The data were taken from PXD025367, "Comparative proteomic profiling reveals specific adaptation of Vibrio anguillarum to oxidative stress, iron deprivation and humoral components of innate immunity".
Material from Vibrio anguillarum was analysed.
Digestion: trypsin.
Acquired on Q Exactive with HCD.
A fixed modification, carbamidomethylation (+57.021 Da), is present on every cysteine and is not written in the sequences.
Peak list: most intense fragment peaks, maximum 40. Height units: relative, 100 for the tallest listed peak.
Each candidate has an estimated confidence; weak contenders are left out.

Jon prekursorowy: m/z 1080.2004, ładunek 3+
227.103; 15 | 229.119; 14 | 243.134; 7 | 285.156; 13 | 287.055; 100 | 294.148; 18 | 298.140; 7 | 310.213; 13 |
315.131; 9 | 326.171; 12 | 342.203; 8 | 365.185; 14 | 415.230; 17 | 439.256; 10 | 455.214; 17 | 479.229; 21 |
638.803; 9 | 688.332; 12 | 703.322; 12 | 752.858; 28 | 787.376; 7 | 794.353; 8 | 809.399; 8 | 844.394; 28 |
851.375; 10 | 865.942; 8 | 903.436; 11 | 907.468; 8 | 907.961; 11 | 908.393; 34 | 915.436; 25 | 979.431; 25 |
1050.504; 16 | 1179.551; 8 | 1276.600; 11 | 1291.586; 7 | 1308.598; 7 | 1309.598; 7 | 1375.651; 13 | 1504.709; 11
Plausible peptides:
1. VNAEFADRFPEVELLTVESIAGGWENAM[+15.9949]K (99%)
Modified residues: oxidation on M28
Formula: C144H220N36O47S
Theoretical neutral mass: 3237.5652 Da
Error: +4.4 ppm
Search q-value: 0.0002
Neutral mass: 3237.579 Da
Order taken from the database: V1-A3, E4-R8, P10-E11, T16-V17, S19-I20, W24-E25, M28-K29
Identified fragments: PE internal at 227.103 | EV internal at 229.119 | EL internal at 243.134 | b3 at 285.156 | y2 at 294.148 | NAE internal at 315.131 | PEV internal at 326.171 | VEL internal at 342.203 | y3 at 365.185 | y4-CH4SO at 415.230 | PEVE internal at 455.214 | y4 at 479.229 | b11++ at 638.803 | b12++ at 688.332 | b13++ at 752.858 | y7-CH4SO at 787.376 | y6 at 794.353 | b14++ at 809.399 | y8-CH4SO at 844.394 | y7 at 851.375 | b15++ at 865.942 | b8 at 903.436 | b16-H2O++ at 907.468 | b16-NH3++ at 907.961 | y8 at 908.393 | y9-CH4SO at 915.436 | y9 at 979.431 | b9 at 1050.504 | y11 at 1179.551 | b11 at 1276.600 | y12 at 1308.598 | y12 M+1 at 1309.598 | b12 at 1375.651 | b13 at 1504.709